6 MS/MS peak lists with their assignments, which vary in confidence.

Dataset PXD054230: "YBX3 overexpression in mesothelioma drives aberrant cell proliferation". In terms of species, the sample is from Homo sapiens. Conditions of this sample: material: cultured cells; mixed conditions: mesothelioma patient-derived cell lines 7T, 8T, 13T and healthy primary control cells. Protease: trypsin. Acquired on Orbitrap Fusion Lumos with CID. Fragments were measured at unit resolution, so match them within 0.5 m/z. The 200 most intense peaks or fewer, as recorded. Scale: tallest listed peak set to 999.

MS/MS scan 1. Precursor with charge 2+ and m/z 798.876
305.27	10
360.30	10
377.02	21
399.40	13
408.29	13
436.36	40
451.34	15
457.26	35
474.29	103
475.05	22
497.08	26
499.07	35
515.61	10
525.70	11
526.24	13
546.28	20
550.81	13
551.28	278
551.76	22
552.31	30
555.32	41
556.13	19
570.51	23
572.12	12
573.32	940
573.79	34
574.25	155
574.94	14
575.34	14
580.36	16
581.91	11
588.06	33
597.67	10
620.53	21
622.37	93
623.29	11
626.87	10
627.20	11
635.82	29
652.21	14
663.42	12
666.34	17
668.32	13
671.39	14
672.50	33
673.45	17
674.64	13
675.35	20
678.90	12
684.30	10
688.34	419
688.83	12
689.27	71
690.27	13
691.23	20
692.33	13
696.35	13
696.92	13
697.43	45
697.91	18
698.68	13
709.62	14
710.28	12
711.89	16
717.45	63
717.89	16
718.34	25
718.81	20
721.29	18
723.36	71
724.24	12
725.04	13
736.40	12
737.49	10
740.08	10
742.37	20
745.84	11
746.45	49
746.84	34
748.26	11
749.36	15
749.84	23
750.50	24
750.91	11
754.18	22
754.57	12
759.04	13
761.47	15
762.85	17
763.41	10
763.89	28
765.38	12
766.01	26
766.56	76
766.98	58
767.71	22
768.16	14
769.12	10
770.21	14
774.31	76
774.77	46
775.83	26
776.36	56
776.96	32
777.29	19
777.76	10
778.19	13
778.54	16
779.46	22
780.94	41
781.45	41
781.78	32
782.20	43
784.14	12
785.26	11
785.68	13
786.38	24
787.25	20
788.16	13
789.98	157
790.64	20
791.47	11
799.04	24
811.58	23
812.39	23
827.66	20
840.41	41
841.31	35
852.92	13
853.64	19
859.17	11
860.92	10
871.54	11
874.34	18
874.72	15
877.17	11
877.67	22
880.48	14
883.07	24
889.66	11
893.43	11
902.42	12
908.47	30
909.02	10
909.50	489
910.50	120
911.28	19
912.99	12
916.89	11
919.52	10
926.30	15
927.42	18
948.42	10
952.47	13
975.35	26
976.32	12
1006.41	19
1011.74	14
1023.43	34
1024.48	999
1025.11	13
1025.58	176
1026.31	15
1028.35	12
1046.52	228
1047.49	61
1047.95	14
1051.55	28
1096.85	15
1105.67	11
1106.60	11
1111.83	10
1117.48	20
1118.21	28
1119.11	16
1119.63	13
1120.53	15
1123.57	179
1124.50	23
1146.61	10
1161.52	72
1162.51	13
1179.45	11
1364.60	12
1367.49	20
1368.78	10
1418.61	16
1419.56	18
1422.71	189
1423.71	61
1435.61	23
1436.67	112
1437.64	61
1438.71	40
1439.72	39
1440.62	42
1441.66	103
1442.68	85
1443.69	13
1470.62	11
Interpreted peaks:
474.29 → y4
573.32 → y5 +V
688.34 → y6 +D
1046.52 → y10
1161.52 → y11 +D
436.36 → b1 +(+304.21)-M
551.28 → b2 +D
622.37 → b3 +A
723.36 → b4 +T
909.50 → b6 +AN(+0.98)
1024.48 → b7 +D
1123.57 → b8 +V
1422.71 → b11 +PSD
457.26 → y4-NH3
555.32 → y5-H2O
786.38 → y7-NH3
776.36 → b5-H2O
789.98 → precursor-H2O^2
556.13 → y5-H2O 13C
623.29 → b3 13C
724.24 → b4 13C
910.50 → b6 13C
1047.49 → y10 13C
1124.50 → b8 13C
1162.51 → y11 13C
1423.71 → b11 13C
ID: (+304.21)-MDATAN(+0.98)DVPSDR [confident, 98%]
Molecular formula: C58[13C]7H106N16[15N]2O26S | Matched intensity: 54% | Precursor neutral mass: 1595.737 Da | Residues the ladder does not order: A5-N6, P9-D11

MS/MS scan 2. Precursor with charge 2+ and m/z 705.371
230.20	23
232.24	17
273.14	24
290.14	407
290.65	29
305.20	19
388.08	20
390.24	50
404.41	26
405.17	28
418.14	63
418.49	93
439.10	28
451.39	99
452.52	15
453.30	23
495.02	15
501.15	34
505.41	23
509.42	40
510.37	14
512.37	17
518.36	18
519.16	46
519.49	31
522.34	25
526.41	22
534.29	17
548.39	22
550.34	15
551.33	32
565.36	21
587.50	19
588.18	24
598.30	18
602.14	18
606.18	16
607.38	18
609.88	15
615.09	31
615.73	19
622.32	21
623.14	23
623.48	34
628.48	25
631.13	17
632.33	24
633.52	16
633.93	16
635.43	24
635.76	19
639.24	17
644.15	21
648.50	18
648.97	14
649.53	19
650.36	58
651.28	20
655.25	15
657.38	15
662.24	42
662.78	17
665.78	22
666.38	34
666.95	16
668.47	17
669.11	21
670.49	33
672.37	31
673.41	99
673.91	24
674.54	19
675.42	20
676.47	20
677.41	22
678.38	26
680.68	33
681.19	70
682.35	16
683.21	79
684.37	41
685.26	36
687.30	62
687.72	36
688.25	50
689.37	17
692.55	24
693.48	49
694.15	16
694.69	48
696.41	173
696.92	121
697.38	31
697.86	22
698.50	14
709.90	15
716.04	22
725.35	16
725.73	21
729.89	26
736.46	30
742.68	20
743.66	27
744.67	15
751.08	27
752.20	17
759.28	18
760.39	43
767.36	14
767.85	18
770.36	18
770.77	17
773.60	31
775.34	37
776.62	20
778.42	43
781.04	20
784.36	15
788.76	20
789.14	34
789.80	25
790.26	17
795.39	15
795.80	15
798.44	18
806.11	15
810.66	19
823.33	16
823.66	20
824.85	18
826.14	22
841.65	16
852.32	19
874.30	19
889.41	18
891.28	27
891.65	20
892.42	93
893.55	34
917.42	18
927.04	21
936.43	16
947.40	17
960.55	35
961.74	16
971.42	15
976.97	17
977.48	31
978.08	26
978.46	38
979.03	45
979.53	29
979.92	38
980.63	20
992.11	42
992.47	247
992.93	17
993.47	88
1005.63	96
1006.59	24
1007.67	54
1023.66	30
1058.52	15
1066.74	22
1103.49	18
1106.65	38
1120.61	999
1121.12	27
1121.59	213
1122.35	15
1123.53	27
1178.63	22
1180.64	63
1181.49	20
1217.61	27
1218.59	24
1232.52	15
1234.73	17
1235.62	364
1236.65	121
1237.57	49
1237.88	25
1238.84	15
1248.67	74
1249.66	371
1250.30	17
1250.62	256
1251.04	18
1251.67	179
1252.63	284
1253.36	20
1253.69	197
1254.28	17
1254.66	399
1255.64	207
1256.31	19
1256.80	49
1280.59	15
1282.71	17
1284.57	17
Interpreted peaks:
290.14 → y2 +DR
405.17 → y3 +N(+0.98)
992.47 → y8
418.49 → b1 +(+304.21)-L
650.36 → b3 +TM
778.42 → b4 +Q
892.42 → b5 +N
1005.63 → b6 +L
1120.61 → b7 +N(+0.98)
1235.62 → b8 +D
273.14 → y2-NH3
1217.61 → b8-H2O
622.32 → a3
696.41 → precursor-H2O^2
651.28 → b3 13C
893.55 → b5 13C
1006.59 → b6 13C
1236.65 → b8 13C
ID: (+304.21)-LTMQNLN(+0.98)DR [fairly confident, 90%]; else (+304.21)-ITMQNLN(+0.98)DR [doubtful, 10%]
I/L variants: identical fragment masses.
Molecular formula: C52[13C]7H101N15[15N]2O20S | Matched intensity: 30% | Precursor neutral mass: 1408.727 Da | Residues the ladder does not order: T2-M3

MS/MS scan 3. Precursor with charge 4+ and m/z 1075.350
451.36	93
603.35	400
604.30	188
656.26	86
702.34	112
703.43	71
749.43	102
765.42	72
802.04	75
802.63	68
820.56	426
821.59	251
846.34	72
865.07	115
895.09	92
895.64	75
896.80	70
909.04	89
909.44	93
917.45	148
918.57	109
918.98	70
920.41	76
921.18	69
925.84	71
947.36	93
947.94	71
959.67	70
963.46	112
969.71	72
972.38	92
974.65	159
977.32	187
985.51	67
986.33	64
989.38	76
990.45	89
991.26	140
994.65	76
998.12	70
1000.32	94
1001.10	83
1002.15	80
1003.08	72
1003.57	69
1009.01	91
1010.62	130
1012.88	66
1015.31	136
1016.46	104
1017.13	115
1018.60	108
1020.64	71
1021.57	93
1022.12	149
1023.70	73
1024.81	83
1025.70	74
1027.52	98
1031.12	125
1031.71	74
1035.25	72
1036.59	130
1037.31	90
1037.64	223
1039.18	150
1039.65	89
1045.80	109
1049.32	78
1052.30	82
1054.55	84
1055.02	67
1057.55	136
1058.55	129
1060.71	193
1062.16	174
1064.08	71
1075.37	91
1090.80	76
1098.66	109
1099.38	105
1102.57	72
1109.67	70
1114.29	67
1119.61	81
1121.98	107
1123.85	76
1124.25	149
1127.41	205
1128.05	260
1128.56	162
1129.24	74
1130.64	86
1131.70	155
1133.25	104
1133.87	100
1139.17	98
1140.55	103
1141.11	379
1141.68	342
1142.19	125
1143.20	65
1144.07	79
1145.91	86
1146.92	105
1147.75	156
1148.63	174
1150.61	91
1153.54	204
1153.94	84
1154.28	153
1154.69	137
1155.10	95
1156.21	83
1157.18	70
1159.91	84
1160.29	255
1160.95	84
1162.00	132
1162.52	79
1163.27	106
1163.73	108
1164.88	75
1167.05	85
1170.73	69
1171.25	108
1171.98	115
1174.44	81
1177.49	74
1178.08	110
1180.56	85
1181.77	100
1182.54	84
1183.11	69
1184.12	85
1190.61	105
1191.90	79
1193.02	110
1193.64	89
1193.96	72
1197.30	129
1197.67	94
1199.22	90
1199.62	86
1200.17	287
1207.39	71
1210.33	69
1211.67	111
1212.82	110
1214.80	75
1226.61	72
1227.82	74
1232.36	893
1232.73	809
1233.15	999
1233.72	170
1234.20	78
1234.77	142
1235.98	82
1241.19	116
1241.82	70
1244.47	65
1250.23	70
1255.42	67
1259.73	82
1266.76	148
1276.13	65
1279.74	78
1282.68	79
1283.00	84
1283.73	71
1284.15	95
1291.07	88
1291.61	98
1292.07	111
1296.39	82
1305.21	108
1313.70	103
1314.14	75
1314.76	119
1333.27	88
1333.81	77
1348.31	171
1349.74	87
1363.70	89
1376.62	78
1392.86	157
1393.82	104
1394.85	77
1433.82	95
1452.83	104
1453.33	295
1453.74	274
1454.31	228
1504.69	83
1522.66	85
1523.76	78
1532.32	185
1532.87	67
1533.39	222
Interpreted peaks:
603.35 → y5
702.34 → y6 +V
1522.66 → y13
1197.30 → y18^2
1452.83 → y23^2
749.43 → b4
820.56 → b5 +A
974.65 → b7 +PG
1392.86 → b11
917.45 → y8 or b6
1291.61 → b10 or y20^2
604.30 → y5 13C
821.59 → b5 13C
1393.82 → b11 13C
1523.76 → y13 13C
ID: (+304.21)-VMTIAPGLFGTPLLTSLPEK(+304.21)VC(+57.02)NFLASQVPFPSR via the M+2 peak [tentative, 55%]; else (+304.21)-VMTIAPGLFGTPLLTSLPEK(+304.21)VC(+57.02)N(+0.98)FLASQVPFPSR via the M+1 peak [doubtful, 20%]; else (+304.21)-VMTIAPGLFGTPLLTSLPEK(+304.21)VC(+57.02)NFLASQ(+0.98)VPFPSR via the M+1 peak [doubtful, 10%]
Either deamidation, or the instrument picked a heavier isotope.
Precursor neutral mass: 4297.371 Da (M+2 peak)

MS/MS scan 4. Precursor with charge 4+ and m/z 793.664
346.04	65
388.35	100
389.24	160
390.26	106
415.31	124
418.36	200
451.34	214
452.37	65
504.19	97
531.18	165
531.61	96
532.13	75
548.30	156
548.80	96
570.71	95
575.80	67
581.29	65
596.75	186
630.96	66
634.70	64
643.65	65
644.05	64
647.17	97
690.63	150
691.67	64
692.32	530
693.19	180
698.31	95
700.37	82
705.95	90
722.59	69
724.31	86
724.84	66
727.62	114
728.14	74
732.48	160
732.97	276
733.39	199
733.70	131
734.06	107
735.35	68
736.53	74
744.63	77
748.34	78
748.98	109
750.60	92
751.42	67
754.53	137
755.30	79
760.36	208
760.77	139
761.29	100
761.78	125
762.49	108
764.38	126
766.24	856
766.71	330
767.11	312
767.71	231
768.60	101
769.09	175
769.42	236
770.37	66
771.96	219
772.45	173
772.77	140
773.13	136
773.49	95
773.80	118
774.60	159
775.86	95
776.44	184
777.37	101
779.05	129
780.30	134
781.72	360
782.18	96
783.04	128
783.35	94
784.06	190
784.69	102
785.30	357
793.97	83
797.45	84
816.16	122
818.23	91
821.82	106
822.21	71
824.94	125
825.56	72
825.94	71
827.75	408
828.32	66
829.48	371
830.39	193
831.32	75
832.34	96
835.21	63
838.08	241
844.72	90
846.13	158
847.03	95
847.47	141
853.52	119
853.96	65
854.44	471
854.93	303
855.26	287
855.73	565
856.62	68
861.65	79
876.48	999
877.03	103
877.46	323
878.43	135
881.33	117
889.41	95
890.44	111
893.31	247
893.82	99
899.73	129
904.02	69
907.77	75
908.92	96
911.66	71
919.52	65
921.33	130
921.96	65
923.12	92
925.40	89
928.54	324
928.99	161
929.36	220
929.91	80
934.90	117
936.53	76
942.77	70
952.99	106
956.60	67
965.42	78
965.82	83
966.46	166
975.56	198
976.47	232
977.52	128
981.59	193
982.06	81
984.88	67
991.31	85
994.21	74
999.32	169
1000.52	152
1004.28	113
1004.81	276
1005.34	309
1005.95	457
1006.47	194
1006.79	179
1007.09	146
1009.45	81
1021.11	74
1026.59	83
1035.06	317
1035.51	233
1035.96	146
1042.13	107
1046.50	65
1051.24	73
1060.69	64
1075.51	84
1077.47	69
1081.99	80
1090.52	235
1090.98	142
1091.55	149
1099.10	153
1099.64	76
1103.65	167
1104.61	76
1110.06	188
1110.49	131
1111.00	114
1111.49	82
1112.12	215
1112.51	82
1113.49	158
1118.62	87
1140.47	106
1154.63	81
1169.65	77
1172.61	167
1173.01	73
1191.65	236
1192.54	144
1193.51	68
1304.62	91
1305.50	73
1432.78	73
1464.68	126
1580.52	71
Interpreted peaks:
389.24 → y3 +LTR
504.19 → y4 +D
692.32 → y6 +GM
829.48 → y7 +H
976.47 → y8 +F
1090.52 → y9 +N
1191.65 → y10 +T
1304.62 → y11 +L
1464.68 → y12 +C(+57.02)
732.97 → y12^2
1035.06 → y15^2 +GK(+304.21)N(+0.98)
766.24 → y17^3 +VQ
418.36 → b1 +(+304.21)-L
876.48 → b5
975.56 → b6 +V
1103.65 → b7 +Q
854.44 → b10^2 +GK(+304.21)N(+0.98)
991.31 → b12^2 +C(+57.02)L
827.75 → b16^3
928.54 → b19^3 +GMD
693.19 → y6 13C
830.39 → y7 13C
977.52 → y8 13C
1104.61 → b7 13C
1192.54 → y10 13C
1305.50 → y11 13C
ID: (+304.21)-LITEDVQGK(+304.21)N(+0.98)C(+57.02)LTNFHGMDLTR [fairly confident, 95%]
Molecular formula: C124[13C]14H225N33[15N]4O43S2 | Matched intensity: 25% | Precursor neutral mass: 3170.627 Da | Residues the ladder does not order: I2-D5, G8-N10, G17-M18, L20-R22

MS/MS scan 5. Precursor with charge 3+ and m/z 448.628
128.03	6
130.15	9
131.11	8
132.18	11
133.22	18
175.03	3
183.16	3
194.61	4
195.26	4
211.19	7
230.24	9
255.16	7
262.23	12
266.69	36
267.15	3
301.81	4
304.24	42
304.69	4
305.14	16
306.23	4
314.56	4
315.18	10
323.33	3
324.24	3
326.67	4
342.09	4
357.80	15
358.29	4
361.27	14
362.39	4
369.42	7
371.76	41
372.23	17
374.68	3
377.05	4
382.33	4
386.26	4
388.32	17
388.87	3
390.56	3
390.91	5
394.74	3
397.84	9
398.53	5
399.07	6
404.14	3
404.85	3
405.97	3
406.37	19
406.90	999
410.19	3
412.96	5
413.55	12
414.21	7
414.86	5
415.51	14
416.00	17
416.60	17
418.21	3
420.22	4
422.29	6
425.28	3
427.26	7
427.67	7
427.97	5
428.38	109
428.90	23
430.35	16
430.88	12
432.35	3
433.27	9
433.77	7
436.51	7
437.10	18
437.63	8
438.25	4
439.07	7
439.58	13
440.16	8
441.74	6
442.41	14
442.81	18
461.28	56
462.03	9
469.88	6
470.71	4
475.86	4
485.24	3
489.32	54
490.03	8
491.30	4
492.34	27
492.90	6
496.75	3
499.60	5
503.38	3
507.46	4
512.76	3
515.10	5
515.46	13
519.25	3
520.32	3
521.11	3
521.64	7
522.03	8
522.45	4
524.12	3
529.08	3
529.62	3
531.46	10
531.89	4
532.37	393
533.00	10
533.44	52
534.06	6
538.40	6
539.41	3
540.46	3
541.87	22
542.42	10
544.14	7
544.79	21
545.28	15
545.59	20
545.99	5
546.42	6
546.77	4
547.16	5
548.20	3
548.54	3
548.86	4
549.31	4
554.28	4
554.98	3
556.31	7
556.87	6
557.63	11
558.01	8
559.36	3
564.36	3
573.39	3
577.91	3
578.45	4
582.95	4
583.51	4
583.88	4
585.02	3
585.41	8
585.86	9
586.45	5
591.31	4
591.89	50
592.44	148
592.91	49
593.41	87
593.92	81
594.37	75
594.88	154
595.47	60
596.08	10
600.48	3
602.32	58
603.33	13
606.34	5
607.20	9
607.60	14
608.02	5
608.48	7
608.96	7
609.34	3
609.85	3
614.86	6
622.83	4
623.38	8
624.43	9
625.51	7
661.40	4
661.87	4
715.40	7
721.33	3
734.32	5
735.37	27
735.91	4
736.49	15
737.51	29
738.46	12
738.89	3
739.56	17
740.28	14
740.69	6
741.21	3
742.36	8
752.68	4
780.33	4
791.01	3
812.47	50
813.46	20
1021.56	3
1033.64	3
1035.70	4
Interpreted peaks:
489.32 → y4
602.32 → y5 +L
812.47 → y7 +PL
406.90 → y7^2
532.37 → b2 +VK(+304.21)
266.69 → b2^2
371.76 → b4^2 +PL
428.38 → b5^2 +L
492.34 → b6^2 +Q
541.87 → b7^2 +V
603.33 → y5 13C
813.46 → y7 13C
ID: VK(+304.21)PLLQVSR [confident, 99%]
Molecular formula: C55[13C]7H111N15[15N]2O15 | Matched intensity: 47% | Precursor neutral mass: 1342.862 Da | Residues the ladder does not order: V1-K2, P3-L4, S8-R9

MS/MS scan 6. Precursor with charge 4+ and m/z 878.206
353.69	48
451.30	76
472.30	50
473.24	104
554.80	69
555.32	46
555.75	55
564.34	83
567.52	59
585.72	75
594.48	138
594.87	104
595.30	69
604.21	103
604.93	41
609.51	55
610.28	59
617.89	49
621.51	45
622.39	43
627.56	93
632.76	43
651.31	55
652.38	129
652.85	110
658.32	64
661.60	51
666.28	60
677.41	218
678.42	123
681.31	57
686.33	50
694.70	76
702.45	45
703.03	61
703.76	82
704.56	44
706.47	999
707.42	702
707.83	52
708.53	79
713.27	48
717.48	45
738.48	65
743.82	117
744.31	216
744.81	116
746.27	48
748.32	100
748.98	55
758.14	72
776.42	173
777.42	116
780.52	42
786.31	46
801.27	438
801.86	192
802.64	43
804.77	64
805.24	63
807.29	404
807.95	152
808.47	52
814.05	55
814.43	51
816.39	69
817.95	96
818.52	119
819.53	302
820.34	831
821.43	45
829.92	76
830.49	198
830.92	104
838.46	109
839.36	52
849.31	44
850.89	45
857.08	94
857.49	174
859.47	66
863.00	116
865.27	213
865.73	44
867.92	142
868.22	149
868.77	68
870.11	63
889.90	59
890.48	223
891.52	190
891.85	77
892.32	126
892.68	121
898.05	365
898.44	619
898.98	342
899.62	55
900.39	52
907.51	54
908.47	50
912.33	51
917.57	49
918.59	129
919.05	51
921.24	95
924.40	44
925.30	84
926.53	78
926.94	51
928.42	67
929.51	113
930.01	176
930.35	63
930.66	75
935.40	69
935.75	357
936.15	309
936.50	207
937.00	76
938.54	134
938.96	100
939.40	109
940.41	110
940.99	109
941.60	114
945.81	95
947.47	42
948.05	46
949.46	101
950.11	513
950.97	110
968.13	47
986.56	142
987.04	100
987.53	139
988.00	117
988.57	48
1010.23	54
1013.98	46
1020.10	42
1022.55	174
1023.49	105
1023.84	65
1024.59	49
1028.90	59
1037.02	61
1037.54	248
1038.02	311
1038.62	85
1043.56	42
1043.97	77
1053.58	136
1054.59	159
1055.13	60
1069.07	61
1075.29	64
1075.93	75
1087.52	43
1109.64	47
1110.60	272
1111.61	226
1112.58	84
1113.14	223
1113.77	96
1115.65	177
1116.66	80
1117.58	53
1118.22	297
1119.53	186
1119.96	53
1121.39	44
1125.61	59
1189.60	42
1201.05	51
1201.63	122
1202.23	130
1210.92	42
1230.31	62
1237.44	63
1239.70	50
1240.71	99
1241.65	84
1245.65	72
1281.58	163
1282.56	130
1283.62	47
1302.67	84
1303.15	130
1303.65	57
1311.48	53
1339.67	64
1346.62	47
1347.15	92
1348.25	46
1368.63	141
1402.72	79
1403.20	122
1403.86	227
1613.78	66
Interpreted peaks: none
ID: unknown
Precursor neutral mass: 3508.795 Da